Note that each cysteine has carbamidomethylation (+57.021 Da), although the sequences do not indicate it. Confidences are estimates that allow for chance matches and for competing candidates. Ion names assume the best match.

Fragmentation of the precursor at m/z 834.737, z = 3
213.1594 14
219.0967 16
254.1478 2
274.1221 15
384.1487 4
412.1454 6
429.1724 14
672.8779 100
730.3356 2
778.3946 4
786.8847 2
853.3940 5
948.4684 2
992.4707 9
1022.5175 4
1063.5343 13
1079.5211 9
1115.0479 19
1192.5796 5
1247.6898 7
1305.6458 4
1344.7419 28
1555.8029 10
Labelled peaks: 853.3940 (y7), 1063.5343 (y9 +PI), 1192.5796 (y10 +E), 1305.6458 (y11 +I), 1555.8029 (y13 +HL), 778.3946 (y13^2+), 1022.5175 (y18^2+), 1079.5211 (y19^2+ +N), 1115.0479 (y20^2+ +A), 274.1221 (b2 +LC), 948.4684 (y8-H2O)
Candidate peptides:
1. LCANSGCALHLIEPISFELDDK - 90%
Modified residues: only the fixed ones
Formula: C108H172N28O36S2
Theoretical neutral mass: 2501.1930 Da
Matched intensity: 31%
Source protein: tRNA (cytidine(34)-2'-O)-methyltransferase (trmL, Q88CX8)
Location: 25-46
Protein's organism: Pseudomonas putida
Measured neutral mass: 2501.189 Da

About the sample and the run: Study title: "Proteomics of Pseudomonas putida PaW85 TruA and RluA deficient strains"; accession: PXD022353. The origin of the sample is Pseudomonas putida KT2440. Experimental condition: strain: PaW85 (KT2440 isogenic); material: whole cells; genotype: wild type; medium: M9 glucose + casamino acids; time: mid-log phase. Protease: trypsin. Acquired on LTQ Orbitrap XL.